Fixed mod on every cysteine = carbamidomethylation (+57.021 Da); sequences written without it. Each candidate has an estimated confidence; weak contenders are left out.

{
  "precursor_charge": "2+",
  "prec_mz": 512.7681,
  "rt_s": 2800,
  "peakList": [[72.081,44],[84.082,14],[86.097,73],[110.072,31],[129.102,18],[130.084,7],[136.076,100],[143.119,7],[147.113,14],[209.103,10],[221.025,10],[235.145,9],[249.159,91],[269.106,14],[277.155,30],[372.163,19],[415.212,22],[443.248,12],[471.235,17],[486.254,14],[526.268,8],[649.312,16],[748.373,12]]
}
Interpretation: LYVYAHMK
ID confidence: 99%
Other candidates: none
Mods: none
Chemical formula: C49H73N11O11S
Share of listed intensity explained: 89%
Cleavages seen: 5 of 7
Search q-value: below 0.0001
From protein: Oligoendopeptidase F (pepF, A0A0H2ZL72)
Position in protein: 71-78
Organism: Streptococcus pneumoniae
Observed mass: 1023.522 Da
Order not fixed by the main ion series: L1-Y2, H6-M7
Ion assignments:
72.08 → imm(V)
84.08 → imm(K-NH3)
86.10 → imm(L/I)
110.07 → imm(H)
129.10 → y1-H2O
130.08 → y1-NH3
136.08 → imm(Y)
147.11 → y1
209.10 → int AH
249.16 → a2
269.11 → int HM
277.16 → b2
415.21 → y3
471.24 → int VYAH
486.25 → y4
649.31 → y5
748.37 → y6

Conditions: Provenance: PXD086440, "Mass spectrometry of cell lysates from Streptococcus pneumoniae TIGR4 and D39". The study's record names Streptococcus pneumoniae TIGR4 and Streptococcus pneumoniae D39. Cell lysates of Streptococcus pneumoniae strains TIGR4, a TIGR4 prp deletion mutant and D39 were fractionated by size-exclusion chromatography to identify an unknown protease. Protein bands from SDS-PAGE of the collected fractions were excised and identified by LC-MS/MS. The protease used was trypsin. Data were collected on Q Exactive HF.